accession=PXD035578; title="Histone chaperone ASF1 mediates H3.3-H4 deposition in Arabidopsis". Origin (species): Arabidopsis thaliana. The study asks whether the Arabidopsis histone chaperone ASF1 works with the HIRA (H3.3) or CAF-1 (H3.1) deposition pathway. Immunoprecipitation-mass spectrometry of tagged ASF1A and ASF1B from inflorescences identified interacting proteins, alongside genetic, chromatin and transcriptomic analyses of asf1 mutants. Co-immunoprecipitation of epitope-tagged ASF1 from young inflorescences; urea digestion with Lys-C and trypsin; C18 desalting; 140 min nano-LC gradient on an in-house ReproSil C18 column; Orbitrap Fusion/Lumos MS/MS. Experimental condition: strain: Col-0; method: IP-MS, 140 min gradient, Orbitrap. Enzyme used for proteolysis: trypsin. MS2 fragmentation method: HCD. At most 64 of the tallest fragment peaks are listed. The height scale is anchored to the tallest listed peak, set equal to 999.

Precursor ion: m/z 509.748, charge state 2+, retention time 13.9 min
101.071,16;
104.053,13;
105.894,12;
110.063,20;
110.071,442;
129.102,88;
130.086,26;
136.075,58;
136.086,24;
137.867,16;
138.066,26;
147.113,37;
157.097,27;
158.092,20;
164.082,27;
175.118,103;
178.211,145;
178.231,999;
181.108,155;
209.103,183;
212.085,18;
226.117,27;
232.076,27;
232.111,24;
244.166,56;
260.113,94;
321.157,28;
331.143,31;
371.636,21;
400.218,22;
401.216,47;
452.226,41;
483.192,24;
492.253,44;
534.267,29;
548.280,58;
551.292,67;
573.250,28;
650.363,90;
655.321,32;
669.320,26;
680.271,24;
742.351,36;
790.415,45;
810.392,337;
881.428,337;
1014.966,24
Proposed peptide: HAC(+57.02)VVGGYR
Assignment confidence: 0.99
Theoretical neutral mass: 1017.4814 Da
Matched intensity: 51%
Cleavages seen: 6 of 8
Cleavage: one end was not made by the enzyme
Stretches of unproven order: G6-Y8
Annotation:
  110.071 immonium H
  129.102 internal VG-CO
  136.075 immonium Y
  157.097 internal VG
  158.092 y1-NH3
  175.118 y1
  181.108 a2
  209.103 b2
  232.076 internal AC(+57.02)
  321.157 y2-NH3
  331.143 internal AC(+57.02)V
  452.226 y4
  534.267 y5-NH3
  551.292 y5
  650.363 y6
  810.392 y7
  881.428 y8